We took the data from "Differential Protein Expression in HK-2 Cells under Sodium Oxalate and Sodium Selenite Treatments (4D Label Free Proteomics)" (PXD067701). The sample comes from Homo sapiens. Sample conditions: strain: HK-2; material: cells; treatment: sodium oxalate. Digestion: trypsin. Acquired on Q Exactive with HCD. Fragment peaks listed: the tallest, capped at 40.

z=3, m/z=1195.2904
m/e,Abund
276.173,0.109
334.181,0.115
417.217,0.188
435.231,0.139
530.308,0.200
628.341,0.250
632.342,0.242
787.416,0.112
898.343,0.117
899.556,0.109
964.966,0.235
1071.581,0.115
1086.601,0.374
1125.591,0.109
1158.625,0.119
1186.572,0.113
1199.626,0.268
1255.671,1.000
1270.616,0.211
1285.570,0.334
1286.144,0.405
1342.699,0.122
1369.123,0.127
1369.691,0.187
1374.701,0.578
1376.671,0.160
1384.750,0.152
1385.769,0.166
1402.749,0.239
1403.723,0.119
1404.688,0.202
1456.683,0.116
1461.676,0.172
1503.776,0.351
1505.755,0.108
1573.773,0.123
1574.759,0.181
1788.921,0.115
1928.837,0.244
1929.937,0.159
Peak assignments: b3+ (334.181), b4-H2O+ (417.217), b4+ (435.231), b5-H2O+ (530.308), y11++ (628.341), y7+ (899.556), y9+ (1071.581), y20++ (1125.591), y10+ (1158.625), y11+ (1255.671), y25++ (1369.691), y12-H2O+ (1384.750), y12+ (1402.749), y13+ (1503.776), y16+ (1788.921)
Assignment: VYATILNAGTNTDGFKEQ(+0.98)GVTFPSGDIQEQLIR (75%) / VYATILNAGTNTDGFKEQGVTFPSGDIQEQLIR as its M+1 isotope (5%)
Deamidation and a 13C precursor both add about 1 Da.
Measured neutral mass: 3582.849 Da